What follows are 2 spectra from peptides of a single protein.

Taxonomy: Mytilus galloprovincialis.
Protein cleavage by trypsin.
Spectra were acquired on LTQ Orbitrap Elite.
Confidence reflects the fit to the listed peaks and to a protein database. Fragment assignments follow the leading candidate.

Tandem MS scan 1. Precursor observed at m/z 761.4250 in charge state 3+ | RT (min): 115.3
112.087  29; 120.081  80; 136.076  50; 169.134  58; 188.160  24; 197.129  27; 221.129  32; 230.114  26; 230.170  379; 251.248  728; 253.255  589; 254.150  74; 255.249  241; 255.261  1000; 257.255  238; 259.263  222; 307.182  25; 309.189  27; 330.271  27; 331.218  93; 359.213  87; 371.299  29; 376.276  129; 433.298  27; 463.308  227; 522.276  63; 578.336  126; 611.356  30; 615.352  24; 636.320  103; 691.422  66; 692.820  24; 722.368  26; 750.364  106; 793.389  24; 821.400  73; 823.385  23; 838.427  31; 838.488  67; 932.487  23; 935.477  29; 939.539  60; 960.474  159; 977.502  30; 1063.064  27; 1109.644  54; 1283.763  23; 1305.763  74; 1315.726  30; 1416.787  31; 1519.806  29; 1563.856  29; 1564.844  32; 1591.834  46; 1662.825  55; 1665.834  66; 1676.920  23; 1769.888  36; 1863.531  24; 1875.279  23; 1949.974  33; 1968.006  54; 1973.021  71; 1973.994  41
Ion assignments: y1 = 376.276; y2 = 463.308; y3 = 578.336; y4 = 691.422; y5 = 838.488; y6 = 939.539; y8 = 1109.644; y10 = 1305.763; b1 = 359.213; b2 = 522.276; b3 = 636.320; b4 = 750.364; b5 = 821.400; b6 = 977.502; b12 = 1591.834; b6-NH3 = 960.474; a1 = 331.218; a4 = 722.368; a12 = 1563.856; internal PVG = 254.150; internal PVGITF = 615.352; immonium R-NH3 = 112.087; immonium F = 120.081; immonium Y = 136.076; tag ion = 230.170
Match: [TMT6plex]-EYNNARPVGITFIDSK[TMT6plex] [firm, 99%]

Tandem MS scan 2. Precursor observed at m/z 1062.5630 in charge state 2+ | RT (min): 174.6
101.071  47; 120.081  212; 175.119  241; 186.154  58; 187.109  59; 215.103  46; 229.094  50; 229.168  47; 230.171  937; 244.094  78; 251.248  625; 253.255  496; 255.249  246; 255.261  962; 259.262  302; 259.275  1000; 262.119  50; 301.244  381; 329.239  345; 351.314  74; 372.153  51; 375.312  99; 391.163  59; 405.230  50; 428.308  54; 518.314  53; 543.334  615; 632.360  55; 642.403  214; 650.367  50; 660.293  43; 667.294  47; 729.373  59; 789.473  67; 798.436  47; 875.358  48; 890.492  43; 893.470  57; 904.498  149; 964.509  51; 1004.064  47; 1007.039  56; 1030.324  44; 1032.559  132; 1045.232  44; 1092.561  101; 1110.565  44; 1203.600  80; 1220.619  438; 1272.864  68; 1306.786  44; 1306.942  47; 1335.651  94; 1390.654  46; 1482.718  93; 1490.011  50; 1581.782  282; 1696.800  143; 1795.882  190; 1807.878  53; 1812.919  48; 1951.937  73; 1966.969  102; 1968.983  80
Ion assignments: y1 = 175.119; y3 = 405.230; y4 = 518.314; y5 = 632.360; y7 = 893.470; y8 = 964.509; y9 = 1092.561; y10 = 1220.619; y11 = 1335.651; y12 = 1482.718; y13 = 1581.782; y14 = 1696.800; y15 = 1795.882; b1 = 329.239; b2 = 428.308; b3 = 543.334; b4 = 642.403; b5 = 789.473; b6 = 904.498; b7 = 1032.559; y6-NH3 = 729.373; y10-NH3 = 1203.600; a1 = 301.244; internal DQQ = 372.153; internal FDQ = 391.163; immonium Q = 101.071; immonium F = 120.081; tag ion = 230.171
Match: [TMT6plex]-VVDVFDQQAFNNIMVR [firm, 99%]

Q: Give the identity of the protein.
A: VWFA domain-containing protein (MGAL_10B006511, A0A8B6CSF4).

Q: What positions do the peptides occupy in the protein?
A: VVDVFDQQAFNNIMVR (787-802), EYNNARPVGITFIDSK (848-863).

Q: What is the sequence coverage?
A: Out of 937 residues, 32; that is 3%.